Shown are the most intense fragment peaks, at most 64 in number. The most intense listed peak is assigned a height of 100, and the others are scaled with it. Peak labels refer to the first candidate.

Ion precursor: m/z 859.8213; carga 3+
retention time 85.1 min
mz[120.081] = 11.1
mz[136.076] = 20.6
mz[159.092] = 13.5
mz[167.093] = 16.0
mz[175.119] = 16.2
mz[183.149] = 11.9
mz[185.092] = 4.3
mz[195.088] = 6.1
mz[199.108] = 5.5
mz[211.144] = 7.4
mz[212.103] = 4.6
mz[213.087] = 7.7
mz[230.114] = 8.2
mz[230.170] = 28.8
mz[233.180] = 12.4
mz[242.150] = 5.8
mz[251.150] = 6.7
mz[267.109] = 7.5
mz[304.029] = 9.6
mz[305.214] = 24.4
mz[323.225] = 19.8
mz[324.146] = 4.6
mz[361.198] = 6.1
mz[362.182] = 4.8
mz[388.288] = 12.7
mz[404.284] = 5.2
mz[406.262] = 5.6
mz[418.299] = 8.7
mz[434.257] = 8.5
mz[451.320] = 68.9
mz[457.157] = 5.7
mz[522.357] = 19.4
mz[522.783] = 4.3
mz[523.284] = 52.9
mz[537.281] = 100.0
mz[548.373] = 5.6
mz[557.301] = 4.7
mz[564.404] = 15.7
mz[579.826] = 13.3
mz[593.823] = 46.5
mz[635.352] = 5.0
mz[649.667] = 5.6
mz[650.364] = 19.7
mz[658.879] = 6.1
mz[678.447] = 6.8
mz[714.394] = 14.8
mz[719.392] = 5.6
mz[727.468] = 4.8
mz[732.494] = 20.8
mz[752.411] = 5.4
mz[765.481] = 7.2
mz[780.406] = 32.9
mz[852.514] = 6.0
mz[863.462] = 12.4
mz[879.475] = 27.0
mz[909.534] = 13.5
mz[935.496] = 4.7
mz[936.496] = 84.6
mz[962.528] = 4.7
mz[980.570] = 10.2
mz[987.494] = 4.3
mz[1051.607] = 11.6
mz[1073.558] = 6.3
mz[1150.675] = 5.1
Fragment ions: b8(2+) 537.281, b7 936.496, y1 451.320, b9(2+) 593.823, b5 780.406, b6 879.475, tag ion 305.214, b10(2+) 650.364, int(GH-CO) 167.093, y2 564.404, b11(2+) 714.394, y6 909.534, y8 1051.607, y7 980.570, y4 765.481, y3 678.447, int(HL) 251.150, b8 1073.558, int(GH) 195.088, y5 852.514, int(IQ) 242.150, b1 406.262, a5 752.411, y9 1150.675
Sequences that fit:
  [TMTpro]-TGSTEVGHLIQVAAGSSNLK[TMTpro] (prob. 99%)
Chemical formula: C99[13C]14H191N27[15N]4O36; Theoretical neutral mass: 2576.4419 Da; Precursor mass error: +0.1 ppm; Explained intensity: 57%; Cleavages seen: 16 of 19; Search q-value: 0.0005; Source protein: Aldehyde dehydrogenase, mitochondrial (Aldh2, P11884); Protein positions: 263-282; Organism: Rattus norvegicus; Termini: one end was not made by the enzyme; Stretches of unproven order: G2-E5

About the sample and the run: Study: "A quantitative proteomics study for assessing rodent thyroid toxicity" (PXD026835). The sample material stems from Rattus norvegicus. The sample: strain: Wistar (RjHan:WI), male; material: liver; fraction: 2. Protein cleavage by trypsin. Mass spectrometer: Q Exactive HF. Fragmentation method: HCD.